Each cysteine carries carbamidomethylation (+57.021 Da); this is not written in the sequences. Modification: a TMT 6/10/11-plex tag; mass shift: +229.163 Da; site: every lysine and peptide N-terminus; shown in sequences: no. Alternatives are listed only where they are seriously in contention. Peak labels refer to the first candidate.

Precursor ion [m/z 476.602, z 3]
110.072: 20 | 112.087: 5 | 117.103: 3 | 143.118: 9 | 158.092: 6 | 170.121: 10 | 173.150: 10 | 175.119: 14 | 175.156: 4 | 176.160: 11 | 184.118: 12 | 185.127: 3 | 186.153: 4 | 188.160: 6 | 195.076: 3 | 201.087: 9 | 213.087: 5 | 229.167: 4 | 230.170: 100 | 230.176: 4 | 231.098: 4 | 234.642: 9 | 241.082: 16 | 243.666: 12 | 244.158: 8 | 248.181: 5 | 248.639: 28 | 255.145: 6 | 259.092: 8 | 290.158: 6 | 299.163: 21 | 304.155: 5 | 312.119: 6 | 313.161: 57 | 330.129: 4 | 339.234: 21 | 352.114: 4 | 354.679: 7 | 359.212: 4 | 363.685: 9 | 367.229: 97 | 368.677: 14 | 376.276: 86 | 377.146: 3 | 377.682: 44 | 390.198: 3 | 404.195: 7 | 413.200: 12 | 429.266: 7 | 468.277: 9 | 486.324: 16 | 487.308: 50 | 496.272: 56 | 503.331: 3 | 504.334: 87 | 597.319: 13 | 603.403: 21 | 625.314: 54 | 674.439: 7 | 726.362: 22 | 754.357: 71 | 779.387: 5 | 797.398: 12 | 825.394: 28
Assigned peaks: 376.276 -> y1, 504.334 -> y2, 603.403 -> y3, 674.439 -> y4, 367.229 -> b1, 184.118 -> b1^2+, 496.272 -> b2, 248.639 -> b2^2+, 625.314 -> b3, 313.161 -> b3^2+, 754.357 -> b4, 377.682 -> b4^2+, 825.394 -> b5, 413.200 -> b5^2+, 486.324 -> y2-H2O, 487.308 -> y2-NH3, 244.158 -> y2-NH3^2+, 304.155 -> b3-H2O^2+, 368.677 -> b4-H2O^2+, 404.195 -> b5-H2O^2+, 339.234 -> a1, 468.277 -> a2, 597.319 -> a3, 726.362 -> a4, 797.398 -> a5, 201.087 -> EA internal, 231.098 -> EE-CO internal, 241.082 -> EE-H2O internal, 259.092 -> EE internal, 312.119 -> EEA-H2O internal, 330.129 -> EEA internal, 110.072 -> Imm-H, 230.170 -> intact tag
Proposed sequence: HEEEAVQK
Est. probability: 99%
Elemental formula: C56[13C]8H104N14[15N]2O20 | Share of listed intensity explained: 83% | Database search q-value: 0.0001 | Protein: Rab3 GTPase-activating protein non-catalytic subunit (RAB3GAP2, Q9H2M9) | Position in protein: 356-363 | Species: Homo sapiens

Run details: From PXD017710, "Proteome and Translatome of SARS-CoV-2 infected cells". Taxon: Homo sapiens. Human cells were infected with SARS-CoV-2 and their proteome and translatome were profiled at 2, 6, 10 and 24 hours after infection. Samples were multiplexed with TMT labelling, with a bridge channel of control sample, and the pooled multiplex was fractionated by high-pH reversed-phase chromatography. Recorded for this sample: run type: fraction series; material: cells; fraction: 1. Protease used: trypsin. Instrument and fragmentation method: Q Exactive HF, HCD.